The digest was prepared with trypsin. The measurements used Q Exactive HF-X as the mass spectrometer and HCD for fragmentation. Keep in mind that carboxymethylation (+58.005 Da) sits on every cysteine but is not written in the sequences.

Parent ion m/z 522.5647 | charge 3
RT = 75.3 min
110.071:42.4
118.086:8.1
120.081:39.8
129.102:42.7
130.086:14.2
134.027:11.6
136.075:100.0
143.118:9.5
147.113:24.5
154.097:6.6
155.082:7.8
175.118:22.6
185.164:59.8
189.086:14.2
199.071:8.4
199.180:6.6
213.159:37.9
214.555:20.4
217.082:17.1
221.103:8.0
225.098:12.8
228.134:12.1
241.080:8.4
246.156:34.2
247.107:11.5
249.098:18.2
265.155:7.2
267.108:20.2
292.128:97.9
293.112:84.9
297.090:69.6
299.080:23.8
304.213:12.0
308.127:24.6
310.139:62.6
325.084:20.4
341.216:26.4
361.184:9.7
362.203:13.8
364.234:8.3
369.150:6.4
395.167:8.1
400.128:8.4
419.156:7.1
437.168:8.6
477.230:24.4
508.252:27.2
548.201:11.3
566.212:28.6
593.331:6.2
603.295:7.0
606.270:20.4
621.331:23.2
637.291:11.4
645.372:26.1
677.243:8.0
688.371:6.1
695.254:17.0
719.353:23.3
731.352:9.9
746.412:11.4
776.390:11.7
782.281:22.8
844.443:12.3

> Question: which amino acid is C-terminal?
That is lysine (K).

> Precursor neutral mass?
By the relation M = (m/z − 1.00728) × 3, M is 1564.672 Da.

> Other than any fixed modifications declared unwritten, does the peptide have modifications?
No, nothing to report.

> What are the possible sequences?
- IIHEAGYSEEECK	0.99

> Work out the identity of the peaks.
immonium H	110.071
y1-H2O	129.102
y1-NH3	130.086
immonium Y	136.075
y1	147.113
a2	199.180
int. AGY	292.128
y2	308.127
b3	364.234
int. HEAG	395.167
y3-H2O	419.156
y3	437.168
y4-H2O	548.201
y4	566.212
b6	621.331
y5-H2O	677.243
y5	695.254
y6	782.281

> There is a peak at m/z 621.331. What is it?
Ion: b6. m/z: 621.331. Corresponds to the first 6 residues (IIHEAG), charge 1+.

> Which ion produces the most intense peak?
m/z 136.075 is assigned as immonium Y, that is, the immonium ion of tyrosine.